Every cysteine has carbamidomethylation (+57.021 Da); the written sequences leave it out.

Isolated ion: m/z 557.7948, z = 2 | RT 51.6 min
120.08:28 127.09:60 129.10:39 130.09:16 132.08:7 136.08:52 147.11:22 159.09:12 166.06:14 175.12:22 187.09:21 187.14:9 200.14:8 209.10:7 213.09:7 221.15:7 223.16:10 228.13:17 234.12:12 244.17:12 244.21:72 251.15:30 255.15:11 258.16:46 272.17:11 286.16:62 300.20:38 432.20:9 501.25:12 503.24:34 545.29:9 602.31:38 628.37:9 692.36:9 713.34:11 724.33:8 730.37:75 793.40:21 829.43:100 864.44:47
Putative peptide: VWVQVACPR
Est. probability: 0.99
Modified residues: only the fixed ones; Molecular formula: C50H79N15O12S; Calculated mass: 1113.5753 Da; Precursor error: -0.3 ppm; Share of listed intensity explained: 44%; Bond coverage: 7 of 8; Organism: Entamoeba histolytica; Neutral mass: 1113.575 Da; Stretches of unproven order: V1-W2
Identified fragments:
* 175.12 = y1
* 272.17 = y2
* 432.20 = y3
* 503.24 = y4
* 602.31 = y5
* 730.37 = y6
* 829.43 = y7
* 286.16 = b2
* 255.15 = y2-NH3
* 713.34 = y6-NH3
* 258.16 = a2
* 200.14 = int(VQ-CO)
* 228.13 = int(VQ)
* 159.09 = W immonium

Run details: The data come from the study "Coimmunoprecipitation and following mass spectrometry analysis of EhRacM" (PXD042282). Sample organism: Entamoeba histolytica HM-1:IMSS. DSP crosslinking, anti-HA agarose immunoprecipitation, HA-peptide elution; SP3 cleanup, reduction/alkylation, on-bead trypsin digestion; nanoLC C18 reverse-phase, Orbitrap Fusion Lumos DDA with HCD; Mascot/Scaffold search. The peptides come from proteins digested with trypsin. Acquisition was done on Orbitrap Fusion Lumos.